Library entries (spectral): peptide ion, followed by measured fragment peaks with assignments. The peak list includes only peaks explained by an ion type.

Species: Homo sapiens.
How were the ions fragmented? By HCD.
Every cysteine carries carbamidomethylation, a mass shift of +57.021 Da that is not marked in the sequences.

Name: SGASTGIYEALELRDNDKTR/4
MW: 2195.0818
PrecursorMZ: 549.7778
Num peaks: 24
136.0757 85 immonium Y
145.0608 52 b2
158.0925 11 y1-NH3
171.0765 18 internal ST-H2O
175.1189 68 y1
189.0874 8 internal ST
201.0878 7 internal EA
216.0977 27 b3
228.0977 17 internal STG-H2O
246.1092 6 internal STG
265.1180 12 internal YE-CO
272.1618 9 internal TGI
293.1133 16 internal YE
364.1522 7 internal YEA
404.2615 44 y3
443.1876 10 b6-H2O
509.2745 36 y8²⁺
573.7964 28 y9²⁺
630.3380 35 y10²⁺
633.3348 11 y5
665.8567 100 y11²⁺
721.3739 12 y12-H2O²⁺
721.8719 12 y12-NH3²⁺
730.3787 66 y12²⁺
Estimated confidence: 0.99

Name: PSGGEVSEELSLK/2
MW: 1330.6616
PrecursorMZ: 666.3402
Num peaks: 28
129.1029 9 y1-H2O
130.0868 5 y1-NH3
147.1132 25 y1
157.0977 50 a2
173.1293 4 internal LS-CO
183.1138 14 internal LS-H2O
185.0932 53 b2
187.0725 4 internal GE
201.1243 4 internal LS
224.1048 6 b3-H2O
242.1146 13 b3
260.1982 8 y2
299.1367 7 b4
331.1251 8 internal SGGE
347.2313 19 y3
428.1810 39 b5
460.3135 14 y4
527.2488 20 b6
589.3582 13 y5
657.3365 8 precursor-H2O²⁺
805.4324 72 y7
872.3664 5 b9
904.5022 40 y8
1054.4716 5 b11-H2O
1090.5752 20 y10
1147.5854 85 y11
1216.6003 6 y12-H2O
1234.6211 100 y12
Estimated confidence: 0.99

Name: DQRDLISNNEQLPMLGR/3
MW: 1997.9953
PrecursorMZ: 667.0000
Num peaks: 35
158.0917 1 y1-NH3
175.1182 7 y1
201.1046 3 internal PM-CO
201.1217 2 internal IS
202.0812 3 internal SN
226.0811 3 b2-H2O
229.0987 5 internal PM
232.1391 10 y2
244.0918 5 b2
287.1613 13 y5²⁺
316.1245 3 internal SNN
328.1968 3 y3-NH3
342.1819 3 internal LPM
345.2225 9 y3
354.1397 1 internal NEQ-H2O
372.1492 2 internal NEQ
400.1902 5 b3
445.1629 4 internal SNNE
476.2619 11 y4
515.2161 6 b4
556.2899 4 y5-NH3
573.3151 100 y5
593.2764 4 b10²⁺
600.3084 1 a5
628.2990 13 b5
648.7957 2 b11-NH3²⁺
686.3990 25 y6
713.3923 6 a6
741.3856 28 b6
810.4125 3 b7-H2O
814.4570 15 y7
828.4138 6 b7
1056.5095 3 b9
1057.5067 3 b9 isotope
1185.5399 2 b10
Estimated confidence: 0.99

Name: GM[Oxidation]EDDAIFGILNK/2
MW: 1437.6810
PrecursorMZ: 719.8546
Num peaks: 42
129.1034 15 y1-H2O
130.0873 4 y1-NH3
141.0669 17 b2-CH4SO
147.1140 14 y1
205.0658 51 b2
228.1358 4 internal LN
243.1470 4 y2-H2O
244.1312 9 y2-NH3
261.1577 46 y2
270.1102 16 b3-CH4SO
277.0865 7 internal M[Oxidation]E
284.1992 4 internal GIL
318.1838 9 internal IFG
334.1092 16 b3
342.0969 4 internal EDD-H2O
357.2148 5 y3-NH3
360.1078 4 internal EDD
374.2427 72 y3
385.1376 10 b4-CH4SO
431.1427 6 internal EDDA
431.2682 4 internal IFGI
449.1354 11 b4
487.3272 12 y4
500.1640 6 b5-CH4SO
536.1708 5 a5
544.3497 52 y5
546.1565 10 b5-H2O
564.1630 8 b5
571.2031 8 b6-CH4SO
617.1879 9 b6-H2O
635.2037 10 b6
674.3894 6 y6-NH3
684.2855 10 b7-CH4SO
687.8549 23 precursor-CH4SO²⁺
691.4190 100 y6
804.5033 43 y7
875.5429 28 y8
990.5689 27 y9
1001.4647 4 b10-CH4SO
1105.5969 32 y10
1216.6252 13 y11-H2O
1234.6421 56 y11
Estimated confidence: 0.99